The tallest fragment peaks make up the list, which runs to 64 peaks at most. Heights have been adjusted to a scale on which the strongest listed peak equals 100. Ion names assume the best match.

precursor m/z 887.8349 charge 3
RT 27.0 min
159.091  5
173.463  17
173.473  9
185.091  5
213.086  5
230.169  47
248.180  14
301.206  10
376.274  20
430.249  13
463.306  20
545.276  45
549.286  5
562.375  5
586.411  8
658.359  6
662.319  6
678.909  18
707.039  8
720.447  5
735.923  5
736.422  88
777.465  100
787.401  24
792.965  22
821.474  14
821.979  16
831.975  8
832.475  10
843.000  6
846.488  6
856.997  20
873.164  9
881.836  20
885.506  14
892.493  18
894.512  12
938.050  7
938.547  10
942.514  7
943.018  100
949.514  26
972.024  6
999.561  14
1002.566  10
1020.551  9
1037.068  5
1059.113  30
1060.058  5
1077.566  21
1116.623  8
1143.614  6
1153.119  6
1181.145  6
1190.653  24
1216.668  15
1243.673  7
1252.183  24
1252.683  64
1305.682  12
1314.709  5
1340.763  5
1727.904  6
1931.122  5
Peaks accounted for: 376.274 y1, 463.306 y2, 562.375 y3, 720.447 y5, 777.465 y6, 892.493 y7, 949.514 y8, 1020.551 y9, 1077.566 y10, 1190.653 y11, 1305.682 y12, 831.975 y13 2+, 938.050 y15 2+, 1002.566 y16 2+, 1059.113 y17 2+, 1116.623 y18 2+, 1181.145 y19 2+, 301.206 b1, 430.249 b2, 545.276 b3, 658.359 b4, 787.401 b5, 999.561 b7, 678.909 b8 2+, 736.422 b9 2+, 792.965 b10 2+, 821.474 b11 2+, 856.997 b12 2+, 885.506 b13 2+, 943.018 b14 2+, 1143.614 b19 2+, 881.836 precursor-H2O 3+, 230.169 whole tag, 821.979 b11 2+ 13C, 832.475 y13 2+ 13C, 938.547 y15 2+ 13C
Potential peptides:
1) (tmt)-AEDLEVIK(tmt)DLGAGN(deam)GGTVSK(tmt) (0.99)
Chemical formula: C107[13C]12H200N25[15N]3O39
Explained intensity: 75%
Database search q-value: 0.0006
Protein: MAP kinase kinase-like protein (CTHT_0051090, G0SDA6)
Residues: 57-76

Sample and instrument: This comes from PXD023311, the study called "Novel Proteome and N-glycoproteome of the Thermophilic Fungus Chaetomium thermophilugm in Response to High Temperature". The biological source of the sample is Thermochaetoides thermophila. Conditions of this sample: strain: CGMCC 3.17990; material: mycelium; medium: CCM medium; time: 3 days growth; temperature: 30, 50 and 55 °C mixed in one TMT set; fraction: 12. The proteins had been digested by trypsin. Mass spectrometer Q Exactive Plus, fragmentation HCD.